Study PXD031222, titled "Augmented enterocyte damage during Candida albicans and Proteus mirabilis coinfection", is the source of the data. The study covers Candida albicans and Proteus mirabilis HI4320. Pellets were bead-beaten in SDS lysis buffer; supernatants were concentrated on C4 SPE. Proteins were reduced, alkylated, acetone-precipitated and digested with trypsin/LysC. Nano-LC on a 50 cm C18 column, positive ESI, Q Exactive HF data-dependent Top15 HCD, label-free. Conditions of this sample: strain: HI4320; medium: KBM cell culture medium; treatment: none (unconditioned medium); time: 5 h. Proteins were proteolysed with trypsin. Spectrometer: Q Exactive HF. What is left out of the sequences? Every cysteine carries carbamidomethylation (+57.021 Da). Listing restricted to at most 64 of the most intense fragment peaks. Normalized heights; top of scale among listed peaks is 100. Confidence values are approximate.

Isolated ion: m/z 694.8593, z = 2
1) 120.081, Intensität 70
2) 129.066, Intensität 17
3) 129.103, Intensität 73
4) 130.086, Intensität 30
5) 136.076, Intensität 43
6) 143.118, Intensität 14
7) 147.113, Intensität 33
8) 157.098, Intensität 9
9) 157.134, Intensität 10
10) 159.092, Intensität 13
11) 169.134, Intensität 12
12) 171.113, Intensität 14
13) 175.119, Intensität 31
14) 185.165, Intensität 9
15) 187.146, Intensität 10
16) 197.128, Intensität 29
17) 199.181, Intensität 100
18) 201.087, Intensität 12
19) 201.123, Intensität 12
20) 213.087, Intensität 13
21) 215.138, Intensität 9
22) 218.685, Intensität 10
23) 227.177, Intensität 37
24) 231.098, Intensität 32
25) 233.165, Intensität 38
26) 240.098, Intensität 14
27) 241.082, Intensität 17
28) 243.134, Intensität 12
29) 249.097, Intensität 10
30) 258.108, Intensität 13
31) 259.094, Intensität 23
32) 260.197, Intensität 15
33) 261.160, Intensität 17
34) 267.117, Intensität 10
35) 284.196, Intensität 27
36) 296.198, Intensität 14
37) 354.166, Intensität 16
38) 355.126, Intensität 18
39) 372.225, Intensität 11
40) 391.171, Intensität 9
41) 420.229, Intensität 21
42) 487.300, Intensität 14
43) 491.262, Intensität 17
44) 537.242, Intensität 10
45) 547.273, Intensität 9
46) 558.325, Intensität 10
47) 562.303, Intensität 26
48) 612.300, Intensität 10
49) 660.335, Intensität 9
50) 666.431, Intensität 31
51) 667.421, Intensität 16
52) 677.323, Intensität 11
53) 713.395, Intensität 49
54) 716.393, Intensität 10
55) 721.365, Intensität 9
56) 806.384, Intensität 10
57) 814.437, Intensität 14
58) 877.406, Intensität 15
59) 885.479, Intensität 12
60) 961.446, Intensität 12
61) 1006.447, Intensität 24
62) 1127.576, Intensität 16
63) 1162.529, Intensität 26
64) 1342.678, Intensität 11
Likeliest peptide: IIGVEAEDAACLK
Reliability: 99%
Elemental formula: C59H101N15O21S | Calculated monoisotopic mass: 1387.7017 Da | Precursor error: +1.7 ppm | Bond coverage: 11 of 12 | Protein match: L-threonine dehydratase (ilvA, B4F1U4) | Protein positions: 209-221 | Organism: Proteus mirabilis | Residues whose order the peaks leave open: none
Peaks accounted for: 129.103: y1-H2O | 130.086: y1-NH3 | 147.113: y1 | 199.181: a2 | 227.177: b2 | 258.108: internal-DAA | 260.197: y2 | 284.196: b3 | 420.229: y3 | 491.262: y4 | 562.303: y5 | 677.323: y6 | 806.384: y7 | 877.406: y8 | 1006.447: y9 | 1162.529: y11